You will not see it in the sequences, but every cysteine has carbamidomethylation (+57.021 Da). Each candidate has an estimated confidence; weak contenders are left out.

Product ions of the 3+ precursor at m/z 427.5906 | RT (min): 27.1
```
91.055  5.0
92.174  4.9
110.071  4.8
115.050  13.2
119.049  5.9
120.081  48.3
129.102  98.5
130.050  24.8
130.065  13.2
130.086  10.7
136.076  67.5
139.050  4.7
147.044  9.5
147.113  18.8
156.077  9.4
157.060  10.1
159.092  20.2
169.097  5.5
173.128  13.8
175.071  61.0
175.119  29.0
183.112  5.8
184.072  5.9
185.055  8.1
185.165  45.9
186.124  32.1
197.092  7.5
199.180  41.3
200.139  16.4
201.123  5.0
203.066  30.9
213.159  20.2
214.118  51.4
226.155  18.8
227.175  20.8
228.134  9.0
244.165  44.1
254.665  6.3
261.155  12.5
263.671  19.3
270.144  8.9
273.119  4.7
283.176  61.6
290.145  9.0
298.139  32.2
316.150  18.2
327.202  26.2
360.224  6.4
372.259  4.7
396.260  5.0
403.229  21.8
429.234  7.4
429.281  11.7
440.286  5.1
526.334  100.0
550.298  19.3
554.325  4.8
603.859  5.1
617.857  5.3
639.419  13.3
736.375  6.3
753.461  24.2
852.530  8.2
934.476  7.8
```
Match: DSLIVNLPGKPK, probability 99%
Modifications: none; Error: -0.0 ppm; Matched intensity: 48%; Backbone bonds with an ion: 10 of 11; Taxon: Aliivibrio salmonicida; Neutral mass: 1279.750 Da; Residues the ladder does not order: D1-S2
Peaks accounted for:
526.33  y5
129.10  y1-H2O
283.18  int PGK
175.07  a2
244.17  y2
298.14  b3-H2O
203.07  b2
327.20  int IVN
753.46  y7
263.67  y5^2
147.11  y1
226.16  y2-H2O
316.15  b3
639.42  y6
429.28  y4
130.09  y1-NH3
852.53  y8
185.06  b2-H2O
429.23  b4
440.29  int LIVN
396.26  int LPGK
372.26  y3
Looks chimeric with: YGKPTWFIDR (3+), giving y1 175.12, y2 290.15, y3 403.23, y4 550.30, y5 736.38, y7 934.48

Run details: The sample under study is from Aliivibrio salmonicida LFI1238. Sample conditions: strain: LFI1238; medium: minimal medium with 1% beta-chitin as sole carbon source; time: mid-exponential phase. The protein sample was treated with trypsin for digestion. Acquired on Q Exactive with HCD.